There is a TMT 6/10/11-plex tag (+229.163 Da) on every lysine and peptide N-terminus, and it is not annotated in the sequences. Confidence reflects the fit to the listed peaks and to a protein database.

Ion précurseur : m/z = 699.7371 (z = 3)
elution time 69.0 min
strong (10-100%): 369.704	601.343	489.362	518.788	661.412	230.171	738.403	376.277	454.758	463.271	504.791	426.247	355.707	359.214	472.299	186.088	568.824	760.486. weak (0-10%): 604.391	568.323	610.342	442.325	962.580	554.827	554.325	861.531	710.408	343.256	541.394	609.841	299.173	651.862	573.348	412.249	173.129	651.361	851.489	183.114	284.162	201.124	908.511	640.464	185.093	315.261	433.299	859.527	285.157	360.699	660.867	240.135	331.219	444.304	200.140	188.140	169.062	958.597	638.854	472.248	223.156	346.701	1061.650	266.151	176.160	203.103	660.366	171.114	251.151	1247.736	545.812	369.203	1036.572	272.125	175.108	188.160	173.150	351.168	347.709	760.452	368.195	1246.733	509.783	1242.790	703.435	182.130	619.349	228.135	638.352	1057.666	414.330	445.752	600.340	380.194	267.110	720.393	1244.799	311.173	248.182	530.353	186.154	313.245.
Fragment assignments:
171.114  internal-IG
173.129  internal-VT-28
175.108  internal-TT-28
183.114  internal-VT-18
185.093  internal-TT-18
186.088  internal-GQ
200.140  internal-QV-28
201.124  internal-VT
203.103  internal-TT
223.156  internal-HI-28
228.135  internal-QV
230.171  cleaved tag
251.151  internal-HI
267.110  internal-EH
272.125  internal-VGD
285.157  internal-GQV
299.173  internal-IGQ
331.219  a1
359.214  b1
360.699  b4-18(2+)
369.704  b4(2+)
376.277  y1
380.194  internal-LEH
426.247  b5(2+)
444.304  a2
445.752  b6-18(2+)
454.758  b6(2+)
472.299  b2
489.362  y2
509.783  b7-18(2+)
518.788  b7(2+)
568.323  b8(2+)
568.824  b8(2+)+i
573.348  a3
601.343  b3
604.391  y3
609.841  b9-18(2+)
610.342  b9-18(2+)+i
660.366  b10-18(2+)
660.867  b10-18(2+)+i
661.412  y4
710.408  a4
720.393  b4-18
738.403  b4
760.486  y5
851.489  b5
861.531  y6
908.511  b6
962.580  y7
1036.572  b7
1061.650  y8
1246.733  y10
1247.736  y10+i
Peptide: ELEHIGQVTTVGDLK (almost certain, 99%)
Formula: C87[13C]8H159N21[15N]2O29 | Mass error: +0.6 ppm | Intensity explained: 78% | Cleavages seen: 14 of 14 | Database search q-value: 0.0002 | Protein match: Muscle-specific protein 300 kDa (Msp300, M9MRD1) | Species: Drosophila melanogaster | Observed mass: 2096.189 Da

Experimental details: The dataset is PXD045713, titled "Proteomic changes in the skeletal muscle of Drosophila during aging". This one is from Drosophila melanogaster. Experimental condition: run type: fraction series; strain: w1118; material: thorax (skeletal muscle), male; mixed conditions: age 1 week and 8 weeks; fraction: 14. Enzymatic digestion was performed using trypsin. Spectra were recorded on Orbitrap Fusion using HCD fragmentation.